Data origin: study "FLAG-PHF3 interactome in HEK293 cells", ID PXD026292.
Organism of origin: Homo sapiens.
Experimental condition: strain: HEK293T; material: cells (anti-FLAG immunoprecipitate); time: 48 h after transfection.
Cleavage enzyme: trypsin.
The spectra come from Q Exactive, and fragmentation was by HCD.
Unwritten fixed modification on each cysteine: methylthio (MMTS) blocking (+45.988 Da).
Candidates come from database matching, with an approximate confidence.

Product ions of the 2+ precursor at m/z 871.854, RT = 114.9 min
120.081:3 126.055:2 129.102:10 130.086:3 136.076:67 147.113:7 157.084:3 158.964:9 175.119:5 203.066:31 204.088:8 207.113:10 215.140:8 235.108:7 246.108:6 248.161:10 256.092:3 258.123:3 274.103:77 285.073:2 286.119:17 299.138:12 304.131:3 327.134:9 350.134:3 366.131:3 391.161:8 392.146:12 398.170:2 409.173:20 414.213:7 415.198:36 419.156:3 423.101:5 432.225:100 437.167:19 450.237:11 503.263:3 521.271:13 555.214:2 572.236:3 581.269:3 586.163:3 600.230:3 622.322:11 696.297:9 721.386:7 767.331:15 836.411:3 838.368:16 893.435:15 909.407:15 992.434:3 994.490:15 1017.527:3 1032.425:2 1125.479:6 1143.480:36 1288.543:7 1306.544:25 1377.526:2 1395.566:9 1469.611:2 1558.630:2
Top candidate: SDAYYCTGDVTAW[Oxidation]TK (good, 90%)
Calculated monoisotopic mass: 1741.6964 Da
Cleavages seen: 13 of 14
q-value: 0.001
Organism: Homo sapiens
Observed mass: 1741.693 Da
Annotated peaks: 432.225: y3-H2O, 274.103: b3, 136.076: Imm-Y, 1143.480: y10, 203.066: b2, 1306.544: y11, 409.173: a4, 437.167: b4, 286.119: internal W[Oxidation]T-H2O, 994.490: y9, 893.435: y8, 521.271: y4, 299.138: internal YY-CO, 622.322: y5, 450.237: y3, 129.102: y1-H2O, 207.113: internal AY-CO, 248.161: y2, 327.134: internal YY, 147.113: y1, 235.108: internal AY, 721.386: y6, 1288.543: y11-H2O, 1125.479: y10-H2O, 246.108: a3, 423.101: internal CTGD, 600.230: b5, 503.263: y4-H2O, 836.411: y7, 350.134: internal DAY, 419.156: b4-H2O, 130.086: y1-NH3, 304.131: internal W[Oxidation]T, 572.236: a5, 256.092: b3-H2O, 1469.611: y12, 398.170: internal AYY